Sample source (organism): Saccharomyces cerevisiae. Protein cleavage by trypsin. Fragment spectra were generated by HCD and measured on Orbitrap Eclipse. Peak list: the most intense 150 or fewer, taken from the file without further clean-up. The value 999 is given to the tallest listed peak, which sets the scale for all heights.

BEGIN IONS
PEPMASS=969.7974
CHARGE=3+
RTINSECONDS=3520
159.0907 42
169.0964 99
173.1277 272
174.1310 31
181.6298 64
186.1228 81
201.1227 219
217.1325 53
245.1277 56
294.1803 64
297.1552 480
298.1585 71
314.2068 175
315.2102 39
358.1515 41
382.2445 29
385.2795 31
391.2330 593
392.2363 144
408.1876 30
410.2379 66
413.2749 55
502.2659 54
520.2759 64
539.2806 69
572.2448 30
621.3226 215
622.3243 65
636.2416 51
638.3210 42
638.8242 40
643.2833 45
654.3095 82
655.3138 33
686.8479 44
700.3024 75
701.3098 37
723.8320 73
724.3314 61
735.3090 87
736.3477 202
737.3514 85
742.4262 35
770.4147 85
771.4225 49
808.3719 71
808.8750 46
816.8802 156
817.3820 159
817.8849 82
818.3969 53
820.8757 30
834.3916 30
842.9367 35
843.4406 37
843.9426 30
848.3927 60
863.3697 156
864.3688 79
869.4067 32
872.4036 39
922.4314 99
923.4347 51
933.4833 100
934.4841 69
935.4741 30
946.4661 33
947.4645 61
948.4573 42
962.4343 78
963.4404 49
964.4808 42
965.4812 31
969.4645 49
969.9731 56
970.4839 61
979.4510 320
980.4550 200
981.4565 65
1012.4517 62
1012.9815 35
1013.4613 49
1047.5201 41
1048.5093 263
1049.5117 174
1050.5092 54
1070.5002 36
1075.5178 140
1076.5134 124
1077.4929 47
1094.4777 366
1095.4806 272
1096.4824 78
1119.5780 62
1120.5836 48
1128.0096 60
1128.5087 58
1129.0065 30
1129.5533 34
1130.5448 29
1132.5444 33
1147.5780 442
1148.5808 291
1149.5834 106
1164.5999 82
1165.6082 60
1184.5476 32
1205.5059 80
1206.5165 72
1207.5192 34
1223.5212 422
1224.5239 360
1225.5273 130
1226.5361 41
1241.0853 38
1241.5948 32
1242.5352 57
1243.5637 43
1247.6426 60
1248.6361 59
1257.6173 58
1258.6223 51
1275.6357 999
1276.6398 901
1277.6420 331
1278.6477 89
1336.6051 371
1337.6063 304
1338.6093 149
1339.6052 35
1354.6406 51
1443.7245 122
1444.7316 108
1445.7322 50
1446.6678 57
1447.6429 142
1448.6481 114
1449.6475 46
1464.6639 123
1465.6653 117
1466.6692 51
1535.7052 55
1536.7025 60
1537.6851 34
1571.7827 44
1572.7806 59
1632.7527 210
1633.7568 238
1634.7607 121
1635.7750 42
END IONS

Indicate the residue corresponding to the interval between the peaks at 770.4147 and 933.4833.
The peaks are 163.0686 apart, matching tyrosine (Y) with residue mass 163.0633.

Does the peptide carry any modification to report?
No modification to report.

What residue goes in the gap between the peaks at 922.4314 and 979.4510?
The gap comes to 57.0196. The residue that fits is glycine (G), residue mass 57.0215.

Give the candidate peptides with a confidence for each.
TVLVYGHYDVQPAQLEDGWDTEPFK - 0.99

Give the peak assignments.
y2 +FK (294.1803); y3 +P (391.2330); y4 +E (520.2759); y5 +T (621.3226); y6 +D (736.3477); y7 +W (922.4314); y8 +G (979.4510); y9 +D (1094.4777); y10 +E (1223.5212); y11 +L (1336.6051); y12 +Q (1464.6639); y13 +A (1535.7052); y14 +P (1632.7527); y14++ (816.8802); b2 +TV (201.1227); b3 +L (314.2068); b4 +V (413.2749); b7 +YGH (770.4147); b8 +Y (933.4833); b9 +D (1048.5093); b10 +V (1147.5780); b11 +Q (1275.6357); b11++ (638.3210); b12++ +P (686.8479); b13 +A (1443.7245); b14 +Q (1571.7827); b15++ +L (842.9367); y4-H2O (502.2659); y10-H2O (1205.5059); y12-NH3 (1447.6429); y12-H2O++ (723.8320); y14-NH3++ (808.3719); y15-NH3++ (872.4036); b11-H2O (1257.6173); a2 (173.1277); a4 (385.2795); a7 (742.4262); a10 (1119.5780); a11 (1247.6426); internal PA (169.0964); internal PF-CO (217.1325); internal PF (245.1277); internal QPA (297.1552); internal YGH (358.1515); internal PAQL (410.2379); internal PAQLE (539.2806); internal PAQLED (654.3095); Imm-W (159.0907); a2 M+1 (174.1310); internal QPA M+1 (298.1585); b3 M+1 (315.2102); y3 M+1 (392.2363); y5 M+1 (622.3243); b11++ M+1 (638.8242); internal PAQLED M+1 (655.3138); y12-H2O++ M+1 (724.3314); y6 M+1 (737.3514); b7 M+1 (771.4225); y14-NH3++ M+1 (808.8750); y14++ M+1 (817.3820); y14++ M+2 (817.8849); b15++ M+1 (843.4406); b15++ M+2 (843.9426); y7 M+1 (923.4347); b8 M+1 (934.4841); y8 M+1 (980.4550); y8 M+2 (981.4565); b9 M+1 (1049.5117); b9 M+2 (1050.5092); y9 M+1 (1095.4806); y9 M+2 (1096.4824); a10 M+1 (1120.5836); b10 M+1 (1148.5808); b10 M+2 (1149.5834); y10-H2O M+1 (1206.5165); y10-H2O M+2 (1207.5192); y10 M+1 (1224.5239); y10 M+2 (1225.5273); y10 M+3 (1226.5361); a11 M+1 (1248.6361); b11-H2O M+1 (1258.6223); b11 M+1 (1276.6398); b11 M+2 (1277.6420); b11 M+3 (1278.6477); y11 M+1 (1337.6063); y11 M+2 (1338.6093); y11 M+3 (1339.6052); b13 M+1 (1444.7316); b13 M+2 (1445.7322); y12-NH3 M+1 (1448.6481); y12-NH3 M+2 (1449.6475); y12 M+1 (1465.6653); y12 M+2 (1466.6692); y13 M+1 (1536.7025); b14 M+1 (1572.7806); y14 M+1 (1633.7568); y14 M+2 (1634.7607); y14 M+3 (1635.7750)

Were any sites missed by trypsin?
The peptide contains none.

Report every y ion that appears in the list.
y2, y3, y4, y5, y6, y7, y8, y9, y10, y11, y12, y13 and y14.